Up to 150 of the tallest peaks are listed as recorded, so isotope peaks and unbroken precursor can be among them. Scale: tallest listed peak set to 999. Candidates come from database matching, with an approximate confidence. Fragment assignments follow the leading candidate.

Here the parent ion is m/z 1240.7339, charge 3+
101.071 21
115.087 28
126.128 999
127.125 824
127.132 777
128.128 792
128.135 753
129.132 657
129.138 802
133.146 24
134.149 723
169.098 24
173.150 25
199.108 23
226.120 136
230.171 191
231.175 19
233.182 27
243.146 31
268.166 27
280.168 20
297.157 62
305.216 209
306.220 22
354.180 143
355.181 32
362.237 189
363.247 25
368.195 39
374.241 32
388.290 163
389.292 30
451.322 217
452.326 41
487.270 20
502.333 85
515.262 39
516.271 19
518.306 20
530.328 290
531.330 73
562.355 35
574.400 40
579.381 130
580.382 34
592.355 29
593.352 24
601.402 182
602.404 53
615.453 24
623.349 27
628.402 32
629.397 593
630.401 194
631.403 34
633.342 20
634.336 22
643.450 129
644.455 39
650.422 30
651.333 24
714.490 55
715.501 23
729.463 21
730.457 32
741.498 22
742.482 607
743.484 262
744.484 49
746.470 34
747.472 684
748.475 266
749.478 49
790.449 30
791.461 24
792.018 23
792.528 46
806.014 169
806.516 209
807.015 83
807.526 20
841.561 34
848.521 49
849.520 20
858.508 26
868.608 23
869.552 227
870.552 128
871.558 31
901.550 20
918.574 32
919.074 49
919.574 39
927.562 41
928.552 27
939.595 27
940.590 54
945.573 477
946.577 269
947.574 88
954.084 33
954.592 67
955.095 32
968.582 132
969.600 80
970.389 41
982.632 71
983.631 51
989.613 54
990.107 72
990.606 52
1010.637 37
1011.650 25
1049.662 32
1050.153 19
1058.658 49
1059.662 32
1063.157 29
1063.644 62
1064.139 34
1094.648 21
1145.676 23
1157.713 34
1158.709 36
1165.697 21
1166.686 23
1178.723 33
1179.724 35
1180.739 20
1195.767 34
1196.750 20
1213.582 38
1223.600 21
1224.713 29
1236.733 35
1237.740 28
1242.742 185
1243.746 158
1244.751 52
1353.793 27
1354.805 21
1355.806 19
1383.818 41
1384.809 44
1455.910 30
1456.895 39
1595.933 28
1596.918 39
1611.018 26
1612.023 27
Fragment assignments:
| m/z | ion |
|---|---|
| 451.32 | y1+ |
| 579.38 | y2+ |
| 650.42 | y3+ |
| 747.47 | y4+ |
| 374.24 | y4++ |
| 848.52 | y5+ |
| 945.57 | y6+ |
| 1058.66 | y7+ |
| 1242.74 | y9+ |
| 362.24 | b1+ |
| 530.33 | b3+ |
| 629.40 | b4+ |
| 742.48 | b5+ |
| 968.58 | b7+ |
| 1178.72 | b9+ |
| 1611.02 | b10+ |
| 806.01 | b10++ |
| 918.57 | b12++ |
| 954.08 | b13++ |
| 989.61 | b14++ |
| 562.36 | y2-NH3+ |
| 729.46 | y4-H2O+ |
| 927.56 | y6-H2O+ |
| 928.55 | y6-NH3+ |
| 1166.69 | b17-H2O++ |
| 502.33 | a3+ |
| 601.40 | a4+ |
| 714.49 | a5+ |
| 169.10 | internal PA |
| 199.11 | internal PT |
| 226.12 | internal PQ |
| 268.17 | internal PAV |
| 297.16 | internal PQA |
| 354.18 | internal PQQ |
| 368.20 | internal PQAA |
| 515.26 | internal PQAAF |
| 643.45 | internal PLK(tmtpro) |
| 939.60 | internal PLK(tmtpro)PQA |
| 101.07 | immonium Q |
| 305.22 | whole tag |
| 126.13 | reporter ion |
| 127.13 | reporter ion |
| 127.13 | reporter ion |
| 128.13 | reporter ion |
| 128.14 | reporter ion |
| 129.13 | reporter ion |
| 129.14 | reporter ion |
| 133.15 | reporter ion |
| 134.15 | reporter ion |
| 306.22 | whole tag 13C |
| 355.18 | internal PQQ 13C |
| 452.33 | y1+ 13C |
| 531.33 | b3+ 13C |
| 580.38 | y2+ 13C |
| 602.40 | a4+ 13C |
| 630.40 | b4+ 13C |
| 631.40 | b4+ 13C2 |
| 644.46 | internal PLK(tmtpro) 13C |
| 743.48 | b5+ 13C |
| 744.48 | b5+ 13C2 |
| 748.48 | y4+ 13C |
| 749.48 | y4+ 13C2 |
| 806.52 | b10++ 13C |
| 807.02 | b10++ 13C2 |
| 849.52 | y5+ 13C |
| 919.07 | b12++ 13C |
| 919.57 | b12++ 13C2 |
| 946.58 | y6+ 13C |
| 947.57 | y6+ 13C2 |
| 954.59 | b13++ 13C |
| 955.10 | b13++ 13C2 |
| 990.11 | b14++ 13C |
| 990.61 | b14++ 13C2 |
| 1059.66 | y7+ 13C |
| 1179.72 | b9+ 13C |
| 1243.75 | y9+ 13C |
| 1244.75 | y9+ 13C2 |
| 1612.02 | b10+ 13C |
Plausible peptides:
1. (tmtpro)-GPAVLPEPLK(tmtpro)PQAAFPQQPSLPTPAQK(tmtpro), 99%
Modified residues: a TMTpro tag on the N-terminus, a TMTpro tag on K10 and a TMTpro tag on K27
Chemical formula: C154[13C]21H282N36[15N]6O45
Intensity explained: 84%
Cleavages seen: 18 of 26
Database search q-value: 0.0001
Protein: Synaptojanin-1 (Synj1, Q8CHC4)
Location: 1230-1256

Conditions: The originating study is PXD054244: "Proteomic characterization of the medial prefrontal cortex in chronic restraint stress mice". Species of origin: Mus musculus. The sample: material: medial prefrontal cortex. The digesting enzyme was trypsin. Run on Orbitrap Fusion Lumos.